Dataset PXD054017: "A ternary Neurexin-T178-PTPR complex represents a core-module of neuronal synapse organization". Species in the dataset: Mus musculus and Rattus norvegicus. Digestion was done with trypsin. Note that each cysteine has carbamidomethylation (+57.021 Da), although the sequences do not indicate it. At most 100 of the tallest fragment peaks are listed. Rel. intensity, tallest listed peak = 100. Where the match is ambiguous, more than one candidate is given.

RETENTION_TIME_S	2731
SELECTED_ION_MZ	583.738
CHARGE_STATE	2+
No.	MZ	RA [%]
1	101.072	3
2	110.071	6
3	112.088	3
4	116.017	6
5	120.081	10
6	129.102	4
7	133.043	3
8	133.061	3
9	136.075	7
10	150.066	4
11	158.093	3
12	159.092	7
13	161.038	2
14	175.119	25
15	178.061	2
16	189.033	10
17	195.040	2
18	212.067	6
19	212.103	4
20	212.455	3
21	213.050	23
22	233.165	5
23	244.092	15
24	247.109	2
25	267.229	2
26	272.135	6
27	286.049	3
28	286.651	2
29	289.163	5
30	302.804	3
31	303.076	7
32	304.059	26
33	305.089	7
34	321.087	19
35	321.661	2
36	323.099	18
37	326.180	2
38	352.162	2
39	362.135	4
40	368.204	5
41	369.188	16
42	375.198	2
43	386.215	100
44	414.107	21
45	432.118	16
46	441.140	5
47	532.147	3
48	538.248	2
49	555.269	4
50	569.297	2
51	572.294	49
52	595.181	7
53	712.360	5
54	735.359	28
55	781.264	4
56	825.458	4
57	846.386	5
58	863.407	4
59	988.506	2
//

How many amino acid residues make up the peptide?
8 residues in total.

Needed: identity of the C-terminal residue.
The residue is arginine (R).

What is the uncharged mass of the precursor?
By the relation M = (m/z − 1.00728) × 2, M is 1165.461 Da.

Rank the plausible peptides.
  [Formyl]-CDQYWPNR: 90%

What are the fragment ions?
175.119: y(1) +R
289.163: y(2) +N
386.215: y(3) +P
572.294: y(4) +W
286.651: y(4)^2
735.359: y(5) +Y
189.033: b(1) +[Formyl]-C
304.059: b(2) +D
432.118: b(3) +Q
595.181: b(4) +Y
781.264: b(5) +W
158.093: y(1)-NH3
272.135: y(2)-NH3
368.204: y(3)-H2O
369.188: y(3)-NH3
555.269: y(4)-NH3
846.386: y(6)-NH3
286.049: b(2)-H2O
414.107: b(3)-H2O
161.038: a(1)
212.103: internal PN
244.092: internal DQ
101.072: Imm-Q
112.088: Imm-R-NH3
133.043: Imm-C(cam)
136.075: Imm-Y
159.092: Imm-W